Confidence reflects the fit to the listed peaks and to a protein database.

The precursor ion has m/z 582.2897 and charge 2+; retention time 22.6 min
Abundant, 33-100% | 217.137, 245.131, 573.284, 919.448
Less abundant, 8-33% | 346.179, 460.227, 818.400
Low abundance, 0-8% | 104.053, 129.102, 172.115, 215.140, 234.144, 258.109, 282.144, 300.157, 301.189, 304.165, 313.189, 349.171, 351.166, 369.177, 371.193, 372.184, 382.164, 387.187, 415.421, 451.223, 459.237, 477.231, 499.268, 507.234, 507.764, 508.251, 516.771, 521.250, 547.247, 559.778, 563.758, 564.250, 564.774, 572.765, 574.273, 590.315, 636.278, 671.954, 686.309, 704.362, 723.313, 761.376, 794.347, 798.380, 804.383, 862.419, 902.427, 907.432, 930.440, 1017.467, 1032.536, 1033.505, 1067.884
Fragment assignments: {"y2": 234.144, "y3": 349.171, "y4": 477.231, "y5": 590.315, "y6": 704.362, "y7": 761.376, "y8": 818.400, "y9": 919.448, "y10": 1032.536, "y10++": 516.771, "b2": 245.131, "b3": 346.179, "b5": 460.227, "b6": 574.273, "b9": 930.440, "b10": 1017.467, "y1-H2O": 129.102, "y7-H2O++": 372.184, "y9-NH3": 902.427, "y9-H2O++": 451.223, "y10-H2O++": 507.764, "y10-NH3++": 508.251, "b8-NH3": 798.380, "a2": 217.137, "p-H2O++": 573.284, "int(IT)": 215.140, "M immonium": 104.053}
Interpretation: MITGGNLQDSK (very strong, 99%)
PTMs: none
Precursor error: -0.3 ppm
Intensity explained: 85%
Backbone bonds with an ion: 10 of 10
Measured neutral mass: 1162.565 Da
Order not fixed by the main ion series: none

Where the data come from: Sample details: run type: standard. Fragmentation was carried out by HCD. The sample consists of synthetic peptides.